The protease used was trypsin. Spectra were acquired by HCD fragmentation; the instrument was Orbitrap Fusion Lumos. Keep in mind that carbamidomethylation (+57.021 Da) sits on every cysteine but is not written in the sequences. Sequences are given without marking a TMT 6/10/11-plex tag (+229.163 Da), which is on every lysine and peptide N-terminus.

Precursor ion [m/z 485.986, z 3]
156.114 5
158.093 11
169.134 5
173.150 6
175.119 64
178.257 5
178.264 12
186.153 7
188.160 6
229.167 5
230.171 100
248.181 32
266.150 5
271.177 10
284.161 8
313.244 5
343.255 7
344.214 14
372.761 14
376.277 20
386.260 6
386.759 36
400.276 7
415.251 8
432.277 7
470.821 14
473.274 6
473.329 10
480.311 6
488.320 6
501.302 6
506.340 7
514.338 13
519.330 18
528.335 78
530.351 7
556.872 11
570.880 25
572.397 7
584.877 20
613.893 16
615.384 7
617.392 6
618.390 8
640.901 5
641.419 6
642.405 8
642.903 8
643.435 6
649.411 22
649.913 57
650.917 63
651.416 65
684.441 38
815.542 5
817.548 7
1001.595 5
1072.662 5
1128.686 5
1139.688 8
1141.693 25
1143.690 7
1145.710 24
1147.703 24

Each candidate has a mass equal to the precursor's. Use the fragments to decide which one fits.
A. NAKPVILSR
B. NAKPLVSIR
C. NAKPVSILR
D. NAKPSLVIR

The answer is NAKPVSILR, option C.

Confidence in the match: secure, 99%
Interpreted peaks:
230.171 → intact tag
528.335 → b6²⁺
175.119 → y1
684.441 → y6
386.759 → b3²⁺
584.877 → b7²⁺
519.330 → b6-H2O²⁺
344.214 → b1
158.093 → y1-NH3
556.872 → y8²⁺
271.177 → y2-NH3
415.251 → b2
284.161 → internal PVS
480.311 → parent-NH3³⁺
641.419 → b8²⁺
488.320 → y4
266.150 → internal PVS-H2O